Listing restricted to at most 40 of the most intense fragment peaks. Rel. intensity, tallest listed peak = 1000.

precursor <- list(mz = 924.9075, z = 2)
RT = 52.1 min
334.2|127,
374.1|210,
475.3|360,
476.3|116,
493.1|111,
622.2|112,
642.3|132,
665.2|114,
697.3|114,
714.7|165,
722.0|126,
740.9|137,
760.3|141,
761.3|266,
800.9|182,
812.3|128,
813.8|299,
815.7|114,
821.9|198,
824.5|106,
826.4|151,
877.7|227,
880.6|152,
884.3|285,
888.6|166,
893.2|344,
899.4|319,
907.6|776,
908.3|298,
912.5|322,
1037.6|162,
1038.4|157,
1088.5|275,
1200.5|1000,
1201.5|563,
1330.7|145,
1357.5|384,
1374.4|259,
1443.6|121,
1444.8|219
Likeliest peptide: AVSDFEYEM(ox)QGTSVNR
ID confidence: good, 90%
Alternatives: n/a
Modifications: oxidation on M9 | Precursor error: +0.5 ppm | Backbone bonds with an ion: 6 of 15 | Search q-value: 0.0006 | Measured neutral mass: 1847.800 Da
Annotation:
* 475.3 = y4
* 476.3 = y4 isotope
* 665.2 = y11^2+
* 761.3 = y7
* 812.3 = b7
* 880.6 = y15-H2O^2+
* 908.3 = y8
* 1037.6 = y9
* 1088.5 = b9
* 1200.5 = y10
* 1201.5 = y10 isotope
* 1357.5 = b12-NH3
* 1374.4 = b12
* 1443.6 = b13-H2O

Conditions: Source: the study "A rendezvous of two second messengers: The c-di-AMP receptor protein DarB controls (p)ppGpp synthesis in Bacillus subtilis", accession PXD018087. Organism: Bacillus subtilis subsp. subtilis str. 168. The sample: strain: 168; material: affinity pull-down eluate; extract: SDS-PAGE gel band, in-gel trypsin digest. Proteolytic enzyme: trypsin. The fragments were produced by CID. Fragments were measured at unit resolution, so match them within 0.5 m/z.